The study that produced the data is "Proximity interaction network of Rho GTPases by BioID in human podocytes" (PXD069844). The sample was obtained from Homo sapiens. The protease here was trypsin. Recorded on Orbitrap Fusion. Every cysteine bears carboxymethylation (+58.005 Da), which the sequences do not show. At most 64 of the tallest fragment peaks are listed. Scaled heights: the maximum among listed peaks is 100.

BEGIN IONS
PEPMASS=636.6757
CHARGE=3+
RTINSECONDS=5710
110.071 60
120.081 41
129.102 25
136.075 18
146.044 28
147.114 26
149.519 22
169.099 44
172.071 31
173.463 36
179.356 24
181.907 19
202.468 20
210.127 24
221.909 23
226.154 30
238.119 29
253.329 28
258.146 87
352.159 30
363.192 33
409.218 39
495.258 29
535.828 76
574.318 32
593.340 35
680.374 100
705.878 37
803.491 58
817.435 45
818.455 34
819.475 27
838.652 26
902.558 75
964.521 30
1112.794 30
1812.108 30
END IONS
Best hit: GNTPKYGLIFHSTFIGR [0.90]
Modified residues: none; Calculated monoisotopic mass: 1907.0054 Da; Precursor error: -0.1 ppm; Share of listed intensity explained: 34%; Bonds covered: 6 of 16
Annotation: 593.340 y5 | 680.374 y6 | 817.435 y7 | 409.218 y7(2+) | 705.878 y12(2+) | 818.455 y14(2+) | 172.071 b2 | 352.159 b4-H2O | 110.071 Imm-H | 120.081 Imm-F | 136.075 Imm-Y